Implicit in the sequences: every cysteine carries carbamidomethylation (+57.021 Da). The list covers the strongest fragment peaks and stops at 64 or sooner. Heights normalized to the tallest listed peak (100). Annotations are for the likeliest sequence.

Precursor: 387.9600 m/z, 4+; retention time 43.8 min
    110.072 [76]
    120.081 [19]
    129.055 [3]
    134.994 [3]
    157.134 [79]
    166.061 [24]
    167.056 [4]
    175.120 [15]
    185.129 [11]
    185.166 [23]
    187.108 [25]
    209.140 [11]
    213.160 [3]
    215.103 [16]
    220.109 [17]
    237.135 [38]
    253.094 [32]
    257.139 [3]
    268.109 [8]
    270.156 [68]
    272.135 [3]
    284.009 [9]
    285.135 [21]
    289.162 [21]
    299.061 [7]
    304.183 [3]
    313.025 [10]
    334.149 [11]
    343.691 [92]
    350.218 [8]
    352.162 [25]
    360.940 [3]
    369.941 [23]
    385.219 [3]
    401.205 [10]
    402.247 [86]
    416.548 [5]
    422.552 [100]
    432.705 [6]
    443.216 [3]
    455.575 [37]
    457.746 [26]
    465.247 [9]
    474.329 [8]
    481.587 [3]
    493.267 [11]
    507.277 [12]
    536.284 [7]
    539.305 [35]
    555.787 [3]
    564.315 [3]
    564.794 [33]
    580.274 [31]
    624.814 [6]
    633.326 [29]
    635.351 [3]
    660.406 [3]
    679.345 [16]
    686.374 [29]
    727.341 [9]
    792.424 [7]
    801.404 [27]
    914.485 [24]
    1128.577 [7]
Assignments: 175.120 = y1+ +R, 289.162 = y2+ +N, 402.247 = y3+ +L, 539.305 = y4+ +H, 270.156 = y4++, 686.374 = y5+ +F, 343.691 = y5++, 801.404 = y6+ +D, 401.205 = y6++, 914.485 = y7+ +L, 457.746 = y7++, 507.277 = y8++ +V, 1128.577 = y9+ +D, 564.794 = y9++, 633.326 = y10++ +H, 422.552 = y10+++, 455.575 = y11+++ +V, 493.267 = y12+++ +L, 185.129 = b2+ +AL, 536.284 = b5+ +VHD, 635.351 = b6+ +V, 272.135 = y2-NH3+, 385.219 = y3-NH3+, 555.787 = y9-H2O++, 624.814 = y10-NH3++, 679.345 = b12-NH3++, 157.134 = a2+, 185.166 = internal-LV-CO, 187.108 = internal-DV-CO, 209.140 = internal-VH-CO, 213.160 = internal-LV, 215.103 = internal-DV, 237.135 = internal-VH, 253.094 = internal-HD, 257.139 = internal-FH-CO, 285.135 = internal-FH, 350.218 = internal-LVH, 352.162 = internal-VHD, 443.216 = internal-DVLD, 465.247 = internal-LVHD, 110.072 = H immonium, 120.081 = F immonium
Peptide: ALVHDVLDFHLNR
Confidence in the match: very high
Elemental formula: C70H109N21O19 | Intensity explained: 85% | Cleavages seen: 12 of 12 | Source protein: Sec1 family domain-containing protein 1 (SCFD1, Q8WVM8) | Residues: 279-291 | Protein's organism: Homo sapiens | Observed mass: 1547.811 Da | Order not fixed by the main ion series: none

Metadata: Organism of origin: Homo sapiens. The fragmentation method was HCD.